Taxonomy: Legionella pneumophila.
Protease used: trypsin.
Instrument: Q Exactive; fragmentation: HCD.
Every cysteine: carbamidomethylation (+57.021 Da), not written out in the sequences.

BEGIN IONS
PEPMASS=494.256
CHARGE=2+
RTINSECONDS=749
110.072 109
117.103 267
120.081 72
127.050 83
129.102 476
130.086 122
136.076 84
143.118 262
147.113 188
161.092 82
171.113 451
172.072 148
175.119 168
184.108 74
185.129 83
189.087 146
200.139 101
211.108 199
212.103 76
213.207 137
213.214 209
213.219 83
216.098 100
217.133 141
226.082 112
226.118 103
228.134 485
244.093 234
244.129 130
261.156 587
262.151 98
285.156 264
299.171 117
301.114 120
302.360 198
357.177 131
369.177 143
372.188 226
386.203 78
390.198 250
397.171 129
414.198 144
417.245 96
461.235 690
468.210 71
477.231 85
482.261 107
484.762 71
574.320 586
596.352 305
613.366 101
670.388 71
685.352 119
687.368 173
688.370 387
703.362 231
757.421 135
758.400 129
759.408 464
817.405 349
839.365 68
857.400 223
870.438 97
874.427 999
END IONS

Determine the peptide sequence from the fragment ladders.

The 2+ precursor at m/z 494.256 corresponds to a neutral mass of 986.497 Da.

y ions: C-terminus first, starting mass water plus a proton (19.018):
y1 147.113: +128.095 = K
y2 261.156: +114.043 = N
y3 390.198: +129.042 = E
y4 461.235: +71.037 = A
y5 574.320: +113.085 = L/I
y6 703.362: +129.042 = E
y7 817.405: +114.043 = N
y8 874.427: +57.022 = G
From the last y ion to the whole peptide (MH+): 113.08 = L/I

Start at 1.007 (a proton) and follow the b series from the N-terminus:
b2 171.113: +170.106 = a gap consistent with A + V, or G + L/I
b3 285.156: +114.043 = N
b4 414.198: +129.042 = E

matched_peptide = LGNELAENK; calculated_mass = 986.503 Da. Caveat: nothing in these steps tells L from I.

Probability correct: 0.90
Annotated peaks: 129.102 y1-18; 130.086 y1-17; 143.118 a2; 147.113 y1; 171.113 b2; 172.072 internal-GN; 185.129 internal-LA; 216.098 internal-NE-28; 226.082 internal-NE-18; 244.093 internal-NE; 244.129 y2-17; 261.156 y2; 285.156 b3; 301.114 internal-GNE; 357.177 internal-NEL; 372.188 y3-18; 386.203 a4; 390.198 y3; 397.171 b4-17; 414.198 b4; 461.235 y4; 574.320 y5; 685.352 y6-18; 703.362 y6; 817.405 y7; 857.400 y8-17; 874.427 y8